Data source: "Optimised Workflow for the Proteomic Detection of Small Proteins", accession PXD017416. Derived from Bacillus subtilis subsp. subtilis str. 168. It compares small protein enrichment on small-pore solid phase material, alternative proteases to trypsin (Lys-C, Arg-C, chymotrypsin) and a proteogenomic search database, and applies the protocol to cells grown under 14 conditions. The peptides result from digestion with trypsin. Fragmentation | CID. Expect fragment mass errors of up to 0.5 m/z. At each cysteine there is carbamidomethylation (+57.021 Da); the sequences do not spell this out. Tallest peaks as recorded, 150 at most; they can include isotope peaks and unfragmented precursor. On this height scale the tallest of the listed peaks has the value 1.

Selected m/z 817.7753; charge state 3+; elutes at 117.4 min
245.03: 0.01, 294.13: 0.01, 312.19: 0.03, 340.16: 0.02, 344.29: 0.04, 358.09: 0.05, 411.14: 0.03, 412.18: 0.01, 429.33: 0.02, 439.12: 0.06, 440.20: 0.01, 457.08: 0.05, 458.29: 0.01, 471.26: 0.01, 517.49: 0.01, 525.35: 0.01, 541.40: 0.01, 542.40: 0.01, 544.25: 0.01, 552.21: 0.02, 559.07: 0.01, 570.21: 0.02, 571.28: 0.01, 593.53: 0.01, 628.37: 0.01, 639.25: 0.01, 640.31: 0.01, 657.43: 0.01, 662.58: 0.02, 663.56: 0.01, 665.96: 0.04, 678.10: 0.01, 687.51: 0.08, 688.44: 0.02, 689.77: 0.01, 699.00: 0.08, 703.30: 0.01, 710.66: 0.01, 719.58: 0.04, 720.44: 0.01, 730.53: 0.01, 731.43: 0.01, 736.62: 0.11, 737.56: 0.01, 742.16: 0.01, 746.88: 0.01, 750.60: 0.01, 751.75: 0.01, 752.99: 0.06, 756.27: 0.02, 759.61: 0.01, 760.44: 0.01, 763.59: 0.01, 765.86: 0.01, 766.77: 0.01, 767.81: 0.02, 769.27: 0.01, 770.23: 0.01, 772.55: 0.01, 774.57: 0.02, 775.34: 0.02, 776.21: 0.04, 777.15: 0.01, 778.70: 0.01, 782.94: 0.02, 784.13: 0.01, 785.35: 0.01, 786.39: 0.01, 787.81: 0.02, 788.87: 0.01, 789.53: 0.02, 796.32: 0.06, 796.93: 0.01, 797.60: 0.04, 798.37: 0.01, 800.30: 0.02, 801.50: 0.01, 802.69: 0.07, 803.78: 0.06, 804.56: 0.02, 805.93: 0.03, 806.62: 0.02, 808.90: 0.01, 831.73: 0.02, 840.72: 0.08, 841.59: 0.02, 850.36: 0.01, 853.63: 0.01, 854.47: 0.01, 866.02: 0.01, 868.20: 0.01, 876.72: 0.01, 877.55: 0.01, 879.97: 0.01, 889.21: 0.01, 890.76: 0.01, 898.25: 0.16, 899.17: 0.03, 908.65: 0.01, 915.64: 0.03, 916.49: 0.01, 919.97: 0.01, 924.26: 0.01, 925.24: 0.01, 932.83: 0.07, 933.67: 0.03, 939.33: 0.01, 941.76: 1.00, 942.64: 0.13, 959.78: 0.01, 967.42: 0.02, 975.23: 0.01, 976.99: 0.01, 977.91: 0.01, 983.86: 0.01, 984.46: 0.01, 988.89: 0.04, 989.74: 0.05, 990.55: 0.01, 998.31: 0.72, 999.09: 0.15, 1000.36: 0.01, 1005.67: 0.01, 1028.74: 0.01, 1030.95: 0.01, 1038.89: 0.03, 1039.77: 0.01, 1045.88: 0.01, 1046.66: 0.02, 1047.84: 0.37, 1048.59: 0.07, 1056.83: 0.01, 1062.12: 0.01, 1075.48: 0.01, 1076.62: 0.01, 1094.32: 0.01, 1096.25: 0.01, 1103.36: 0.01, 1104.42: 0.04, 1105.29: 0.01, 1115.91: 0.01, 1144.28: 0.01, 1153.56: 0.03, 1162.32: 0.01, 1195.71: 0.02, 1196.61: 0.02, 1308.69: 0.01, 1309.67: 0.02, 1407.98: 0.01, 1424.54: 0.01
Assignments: {"687.51": "y6", "915.64": "y8 +ID", "662.58": "y12 2+", "719.58": "y13 2+ +N", "776.21": "y14 2+ +L", "840.72": "y15 2+ +E", "898.25": "y16 2+ +D", "941.76": "y17 2+ +S", "998.31": "y18 2+ +I", "1047.84": "y19 2+ +V", "699.00": "y19 3+", "1104.42": "y20 2+ +I", "736.62": "y20 3+", "358.09": "b3 +EDI", "457.08": "b4 +V", "570.21": "b5 +I", "439.12": "b4-H2O", "440.20": "b4-H2O iso1", "571.28": "b5 iso1", "688.44": "y6 iso1", "916.49": "y8 iso1"}
Candidates, best first:
1. EDIVISDELNHASIIDGIRLTK	99%
Modifications: none | Theoretical neutral mass: 2450.3017 Da | Bonds covered: 11 of 21 | Taxon: Bacillus subtilis | Measured neutral mass: 2450.304 Da | Residues the ladder does not order: E1-D2, H11-I14, I15-D16, G17-K22